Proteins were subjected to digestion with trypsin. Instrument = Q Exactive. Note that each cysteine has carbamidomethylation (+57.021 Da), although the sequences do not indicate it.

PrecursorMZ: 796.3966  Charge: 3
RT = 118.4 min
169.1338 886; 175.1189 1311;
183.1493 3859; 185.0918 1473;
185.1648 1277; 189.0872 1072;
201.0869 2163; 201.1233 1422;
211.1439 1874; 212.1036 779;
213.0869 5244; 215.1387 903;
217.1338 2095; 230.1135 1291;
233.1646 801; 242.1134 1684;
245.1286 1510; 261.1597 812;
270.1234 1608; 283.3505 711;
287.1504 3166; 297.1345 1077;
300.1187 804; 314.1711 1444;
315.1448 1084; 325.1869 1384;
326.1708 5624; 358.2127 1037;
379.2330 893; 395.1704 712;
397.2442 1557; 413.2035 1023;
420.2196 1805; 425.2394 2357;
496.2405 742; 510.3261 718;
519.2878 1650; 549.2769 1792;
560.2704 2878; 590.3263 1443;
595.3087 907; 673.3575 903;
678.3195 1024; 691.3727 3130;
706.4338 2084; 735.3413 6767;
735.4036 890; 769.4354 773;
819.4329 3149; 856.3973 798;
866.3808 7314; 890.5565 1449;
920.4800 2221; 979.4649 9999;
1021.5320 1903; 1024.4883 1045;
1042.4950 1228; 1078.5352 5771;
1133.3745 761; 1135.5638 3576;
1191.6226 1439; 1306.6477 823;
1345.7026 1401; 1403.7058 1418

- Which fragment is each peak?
  175.1189 → y1 +R
420.2196 → y4 +SSA
519.2878 → y5 +V
590.3263 → y6 +A
691.3727 → y7 +T
819.4329 → y8 +Q
920.4800 → y9 +T
1021.5320 → y10 +T
1135.5638 → y11 +N
1345.7026 → y13 +PI
673.3575 → y13²⁺
315.1448 → b2 +QW
1042.4950 → b9
297.1345 → b2-H2O
395.1704 → b3-NH3
856.3973 → b7-H2O
1024.4883 → b9-H2O
287.1504 → a2
300.1187 → internal SDP
325.1869 → internal PIN
358.2127 → internal PFI
379.2330 → internal PAPI
413.2035 → internal ISDP
560.2704 → internal PFISD

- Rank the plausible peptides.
  QWPFISDPAPINTTQTAVSSAR (90%)

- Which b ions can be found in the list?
  b2 and b9.

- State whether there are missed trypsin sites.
  Count: 0.

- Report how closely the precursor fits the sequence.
  m/z calculated: 796.4045. Resulting error: -9.9 ppm.